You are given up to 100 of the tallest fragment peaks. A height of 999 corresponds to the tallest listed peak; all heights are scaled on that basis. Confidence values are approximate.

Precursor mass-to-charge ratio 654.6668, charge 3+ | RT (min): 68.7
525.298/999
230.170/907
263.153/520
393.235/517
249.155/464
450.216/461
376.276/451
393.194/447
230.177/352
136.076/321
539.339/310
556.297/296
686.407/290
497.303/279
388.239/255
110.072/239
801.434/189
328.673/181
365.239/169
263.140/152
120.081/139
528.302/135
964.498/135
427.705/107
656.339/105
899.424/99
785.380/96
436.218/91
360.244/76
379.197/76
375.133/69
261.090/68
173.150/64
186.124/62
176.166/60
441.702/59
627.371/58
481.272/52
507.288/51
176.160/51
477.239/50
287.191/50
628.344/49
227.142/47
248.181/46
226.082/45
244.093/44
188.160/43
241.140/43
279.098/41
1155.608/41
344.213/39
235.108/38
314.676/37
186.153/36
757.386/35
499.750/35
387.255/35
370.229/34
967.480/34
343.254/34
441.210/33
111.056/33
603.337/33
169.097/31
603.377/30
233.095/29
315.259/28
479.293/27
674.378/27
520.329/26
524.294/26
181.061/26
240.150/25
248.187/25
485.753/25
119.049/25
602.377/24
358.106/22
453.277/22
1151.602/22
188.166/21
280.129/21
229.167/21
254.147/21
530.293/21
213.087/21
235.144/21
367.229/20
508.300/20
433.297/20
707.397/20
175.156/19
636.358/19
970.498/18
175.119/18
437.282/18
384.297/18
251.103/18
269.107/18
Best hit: (+229.16)-GTHMENVYDFYK(+229.16)
Confidence: 0.99
PTMs: a TMT 6/10/11-plex tag on the N-terminus and a TMT 6/10/11-plex tag on K12
Molecular formula: C84[13C]8H134N18[15N]2O25S
Calculated monoisotopic mass: 1960.9759 Da
Share of listed intensity explained: 66%
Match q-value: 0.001
Species: Homo sapiens
Neutral mass: 1960.979 Da
Ion assignments: 110.072 -> immonium H; 120.081 -> immonium F; 136.076 -> immonium Y; 226.082 -> internal EN-H2O; 230.170 -> intact tag; 233.095 -> internal ME-CO; 235.144 -> internal VY-CO; 244.093 -> internal EN; 251.103 -> internal YD-CO; 254.147 -> b3-H2O^2; 261.090 -> internal ME; 263.140 -> internal VY; 263.153 -> b3^2; 269.107 -> internal HM; 279.098 -> internal YD; 287.191 -> b1; 328.673 -> b4^2; 360.244 -> a2; 370.229 -> b2-H2O; 375.133 -> internal MEN; 376.276 -> y1; 388.239 -> b2; 393.194 -> b5^2; 441.210 -> b6-H2O^2; 441.702 -> b6-NH3^2; 450.216 -> b6^2; 497.303 -> a3; 499.750 -> b7^2; 507.288 -> b3-H2O; 525.298 -> b3; 539.339 -> y2; 628.344 -> a4; 656.339 -> b4; 686.407 -> y3; 757.386 -> a5; 785.380 -> b5; 801.434 -> y4; 899.424 -> b6; 964.498 -> y5

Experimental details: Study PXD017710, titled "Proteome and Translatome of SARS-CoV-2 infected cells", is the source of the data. Sampled organism(s): Homo sapiens. The sample: run type: fraction series; material: cells; fraction: 4. Enzyme: trypsin. Instrument: Q Exactive HF; fragmentation: HCD.